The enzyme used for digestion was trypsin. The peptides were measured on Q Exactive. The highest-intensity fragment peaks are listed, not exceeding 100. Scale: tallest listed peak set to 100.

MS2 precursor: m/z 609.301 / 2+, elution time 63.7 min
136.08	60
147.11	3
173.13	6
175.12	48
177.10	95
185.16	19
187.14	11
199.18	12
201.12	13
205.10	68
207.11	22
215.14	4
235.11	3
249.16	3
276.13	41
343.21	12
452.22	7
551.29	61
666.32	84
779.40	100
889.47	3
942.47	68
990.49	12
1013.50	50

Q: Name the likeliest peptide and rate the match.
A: GFAYLDVNYR [99%]

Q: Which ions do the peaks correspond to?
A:
y1 175.12
y3 452.22
y4 551.29
y5 666.32
y6 779.40
y7 942.47
y8 1013.50
b2 205.10
b3 276.13
a2 177.10
int. AY-CO 207.11
int. AY 235.11
Y immonium 136.08

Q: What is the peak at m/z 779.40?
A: That peak, m/z 779.40, is y6: the last 6 residues (LDVNYR), charge 1+.